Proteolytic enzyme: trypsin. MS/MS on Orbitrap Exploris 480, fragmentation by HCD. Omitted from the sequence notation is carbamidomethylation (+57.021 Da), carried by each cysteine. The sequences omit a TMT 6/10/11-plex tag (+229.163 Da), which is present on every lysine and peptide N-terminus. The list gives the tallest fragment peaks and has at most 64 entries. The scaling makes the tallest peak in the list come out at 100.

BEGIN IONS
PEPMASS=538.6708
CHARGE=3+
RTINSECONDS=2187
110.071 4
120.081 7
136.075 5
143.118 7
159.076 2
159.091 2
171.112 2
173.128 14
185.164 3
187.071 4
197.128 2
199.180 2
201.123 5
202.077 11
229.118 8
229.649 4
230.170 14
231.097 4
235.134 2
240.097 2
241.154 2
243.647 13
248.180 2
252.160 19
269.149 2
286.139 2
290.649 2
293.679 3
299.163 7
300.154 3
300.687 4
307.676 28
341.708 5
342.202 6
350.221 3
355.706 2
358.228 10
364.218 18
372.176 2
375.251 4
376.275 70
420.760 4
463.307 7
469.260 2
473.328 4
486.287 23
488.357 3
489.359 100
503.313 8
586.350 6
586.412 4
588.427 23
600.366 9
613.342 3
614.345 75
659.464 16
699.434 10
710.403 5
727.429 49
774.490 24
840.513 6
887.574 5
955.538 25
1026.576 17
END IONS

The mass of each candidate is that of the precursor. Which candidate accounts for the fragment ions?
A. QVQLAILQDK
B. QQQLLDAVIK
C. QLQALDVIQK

The answer is B. Matching b and y ions: 2 for A, 13 for B and 2 for C.

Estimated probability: 0.99
Marked peaks:
y1 +K: 376.275
y2 +I: 489.359
y3 +V: 588.427
y4 +A: 659.464
y5 +D: 774.490
y6 +L: 887.574
b1 +Q: 358.228
b2 +Q: 486.287
b3 +Q: 614.345
b4 +L: 727.429
b5 +L: 840.513
b6 +D: 955.538
b7 +A: 1026.576
b2-NH3: 469.260
b4-NH3: 710.403
a3: 586.350
a4: 699.434
int AV-CO: 143.118
int DA-CO: 159.076
int AV: 171.112
int DA: 187.071
int LD-CO: 201.123
int LD: 229.118
int DAV: 286.139
int LDA: 300.154
int LLD: 342.202
intact tag: 230.170